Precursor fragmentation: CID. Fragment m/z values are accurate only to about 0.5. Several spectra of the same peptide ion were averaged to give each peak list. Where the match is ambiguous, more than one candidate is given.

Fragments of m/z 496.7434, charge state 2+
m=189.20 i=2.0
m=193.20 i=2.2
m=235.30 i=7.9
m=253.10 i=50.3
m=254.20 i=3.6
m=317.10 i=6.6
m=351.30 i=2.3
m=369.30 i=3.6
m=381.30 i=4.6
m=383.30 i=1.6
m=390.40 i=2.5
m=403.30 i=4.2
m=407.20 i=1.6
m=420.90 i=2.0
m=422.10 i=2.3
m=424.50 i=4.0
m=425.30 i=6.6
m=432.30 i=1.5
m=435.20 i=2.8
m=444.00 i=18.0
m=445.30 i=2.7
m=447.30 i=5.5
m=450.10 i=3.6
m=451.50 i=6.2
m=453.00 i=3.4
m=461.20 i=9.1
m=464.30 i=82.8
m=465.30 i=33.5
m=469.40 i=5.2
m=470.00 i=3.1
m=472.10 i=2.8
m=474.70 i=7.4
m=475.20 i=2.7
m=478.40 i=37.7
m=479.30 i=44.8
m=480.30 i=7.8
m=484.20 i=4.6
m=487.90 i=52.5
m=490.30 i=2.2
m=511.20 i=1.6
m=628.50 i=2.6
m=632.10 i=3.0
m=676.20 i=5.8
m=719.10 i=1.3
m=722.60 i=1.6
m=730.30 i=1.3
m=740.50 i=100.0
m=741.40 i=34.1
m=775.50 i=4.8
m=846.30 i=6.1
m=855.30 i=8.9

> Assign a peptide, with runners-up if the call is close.
HDPNPDVAK
ID confidence: 99%

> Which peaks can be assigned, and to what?
253.10 is b2; 317.10 is y3; 464.30 is b4; 465.30 is b4 M+1; 487.90 is parent-H2O++; 676.20 is b6; 740.50 is y7; 741.40 is y7 M+1; 775.50 is b7; 846.30 is b8; 855.30 is y8